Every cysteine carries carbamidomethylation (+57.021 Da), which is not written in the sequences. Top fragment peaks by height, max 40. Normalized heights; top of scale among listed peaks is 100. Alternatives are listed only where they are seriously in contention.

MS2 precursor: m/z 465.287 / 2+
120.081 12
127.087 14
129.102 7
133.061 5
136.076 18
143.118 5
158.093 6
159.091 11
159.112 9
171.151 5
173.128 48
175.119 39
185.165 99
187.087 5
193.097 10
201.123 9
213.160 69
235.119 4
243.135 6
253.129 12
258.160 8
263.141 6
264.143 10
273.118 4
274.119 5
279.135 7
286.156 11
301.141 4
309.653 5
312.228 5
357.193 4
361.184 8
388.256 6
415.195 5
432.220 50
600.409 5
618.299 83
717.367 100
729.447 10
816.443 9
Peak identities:
y6	600.409
y7	729.447
b2	201.123
y1-H2O	129.102
a2	173.128
Call: VTELGLAVK
Assignment confidence: 0.25
Other candidates: SLEIRRR (0.15)
Different peptides fit this precursor.

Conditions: The sample was prepared from Homo sapiens. Experimental condition: material: laser-microdissected kidney biopsy tissue (FFPE); clinical group: idiopathic nephrotic syndrome. The digestion used trypsin. Recorded with HCD fragmentation (instrument: Orbitrap Exploris 480).